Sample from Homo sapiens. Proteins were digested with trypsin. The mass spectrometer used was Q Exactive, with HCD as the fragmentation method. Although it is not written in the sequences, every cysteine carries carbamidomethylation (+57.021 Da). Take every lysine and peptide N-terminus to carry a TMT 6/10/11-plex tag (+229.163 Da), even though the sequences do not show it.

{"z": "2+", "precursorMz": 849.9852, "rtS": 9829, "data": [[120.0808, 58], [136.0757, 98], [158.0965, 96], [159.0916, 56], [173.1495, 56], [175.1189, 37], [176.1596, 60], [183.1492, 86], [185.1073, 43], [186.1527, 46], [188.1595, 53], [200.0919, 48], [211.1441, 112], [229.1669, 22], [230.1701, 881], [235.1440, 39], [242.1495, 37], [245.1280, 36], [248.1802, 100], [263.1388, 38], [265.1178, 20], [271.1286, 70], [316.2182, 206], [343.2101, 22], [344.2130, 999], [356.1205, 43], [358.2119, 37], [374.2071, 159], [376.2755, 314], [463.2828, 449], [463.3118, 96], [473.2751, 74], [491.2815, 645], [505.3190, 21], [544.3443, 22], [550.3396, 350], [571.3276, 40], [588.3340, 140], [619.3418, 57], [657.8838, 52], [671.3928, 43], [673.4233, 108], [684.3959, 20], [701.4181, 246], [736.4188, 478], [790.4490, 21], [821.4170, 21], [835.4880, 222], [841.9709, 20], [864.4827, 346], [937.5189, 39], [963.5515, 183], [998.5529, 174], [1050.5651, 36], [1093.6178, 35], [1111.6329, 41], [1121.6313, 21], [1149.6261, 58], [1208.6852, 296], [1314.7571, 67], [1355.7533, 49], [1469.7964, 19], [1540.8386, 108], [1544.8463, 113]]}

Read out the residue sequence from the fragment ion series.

The 2+ precursor ion, m/z 849.9852, has neutral mass 1697.956 Da.

y series (read from the C-terminus; start 19.018, water plus a proton):
y1 376.2755: +357.2577 = K(+229.16)
y2 463.3118: +87.0363 = S
y3 550.3396: +87.0278 = S
y4 736.4188: +186.0792 = W
y5 835.4880: +99.0692 = V
y6 998.5529: +163.0649 = Y
y7 1111.6329: +113.0800 = L/I
y8 1208.6852: +97.0523 = P
y9 1355.7533: +147.0681 = F
MH+ minus the last y ion: 343.21 = N with the terminal +229.16

b ladder from the N-terminus, baseline proton = 1.007:
b1 344.2130: +343.2057 = N with the terminal +229.16
b2 491.2815: +147.0685 = F
b3 588.3340: +97.0525 = P
b4 701.4181: +113.0841 = L/I
b5 864.4827: +163.0646 = Y
b6 963.5515: +99.0688 = V
b7 1149.6261: +186.0746 = W
From the last b ion up to MH+ less water: 531.33 = an open gap

The matching peptide is NFPIYVWSSK; 1697.955 Da is its calculated mass. Telling L from I takes more than these masses.

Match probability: 99%
Peak assignments: imm(F) at 120.0808, imm(Y) at 136.0757, imm(W) at 159.0916, int(PI-28) at 183.1492, int(PI) at 211.1441, cleaved tag at 230.1701, int(YV-28) at 235.1440, int(FP) at 245.1280, int(YV) at 263.1388, a1 at 316.2182, b1 at 344.2130, int(FPI) at 358.2119, int(PIY) at 374.2071, y1 at 376.2755, a2 at 463.2828, y2 at 463.3118, b2-18 at 473.2751, b2 at 491.2815, y3 at 550.3396, b3 at 588.3340, a4 at 673.4233, b4-17 at 684.3959, b4 at 701.4181, y4 at 736.4188, y5 at 835.4880, b5 at 864.4827, b6 at 963.5515, y6 at 998.5529, y7-18 at 1093.6178, y7 at 1111.6329, a7 at 1121.6313, b7 at 1149.6261, y8 at 1208.6852, y9 at 1355.7533